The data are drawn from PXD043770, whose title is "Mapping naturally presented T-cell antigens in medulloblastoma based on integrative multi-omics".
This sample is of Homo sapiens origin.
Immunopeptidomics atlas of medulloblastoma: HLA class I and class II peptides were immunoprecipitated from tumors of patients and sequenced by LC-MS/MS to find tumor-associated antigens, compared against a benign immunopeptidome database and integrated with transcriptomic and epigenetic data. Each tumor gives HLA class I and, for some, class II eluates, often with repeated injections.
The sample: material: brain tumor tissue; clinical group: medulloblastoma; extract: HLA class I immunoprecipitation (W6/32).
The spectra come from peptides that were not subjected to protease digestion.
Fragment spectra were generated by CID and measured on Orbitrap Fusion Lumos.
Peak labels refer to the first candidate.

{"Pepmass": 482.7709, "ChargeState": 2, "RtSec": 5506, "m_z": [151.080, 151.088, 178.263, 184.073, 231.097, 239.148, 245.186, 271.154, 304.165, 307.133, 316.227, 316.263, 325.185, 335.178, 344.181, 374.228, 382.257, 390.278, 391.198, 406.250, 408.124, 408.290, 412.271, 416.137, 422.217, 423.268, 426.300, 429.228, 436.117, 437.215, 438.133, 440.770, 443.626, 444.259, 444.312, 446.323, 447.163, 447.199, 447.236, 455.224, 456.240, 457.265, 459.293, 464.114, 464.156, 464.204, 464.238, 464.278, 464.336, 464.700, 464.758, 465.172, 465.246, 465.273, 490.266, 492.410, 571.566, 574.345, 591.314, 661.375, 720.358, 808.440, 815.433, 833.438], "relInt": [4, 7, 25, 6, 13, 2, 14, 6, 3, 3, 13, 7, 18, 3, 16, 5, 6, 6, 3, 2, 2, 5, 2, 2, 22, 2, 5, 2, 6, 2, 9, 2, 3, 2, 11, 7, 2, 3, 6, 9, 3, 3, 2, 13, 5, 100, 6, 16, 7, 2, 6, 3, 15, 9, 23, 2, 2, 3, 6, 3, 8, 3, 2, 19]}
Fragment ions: b5+ at 490.266; b8+ at 833.438; y2+ at 245.186; b7+ at 720.358; b6+ at 591.314; y3+ at 374.228; b4+ at 391.198; y6+ at 661.375; y7+ at 808.440; y5+ at 574.345; y4-H2O+ at 457.265; b3+ at 304.165; b8-H2O+ at 815.433
Top hit: GVFSVTELI
Match confidence: high, 99%
PTMs: none
Theoretical neutral mass: 963.5277 Da
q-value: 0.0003
Residues the ladder does not order: G1-V2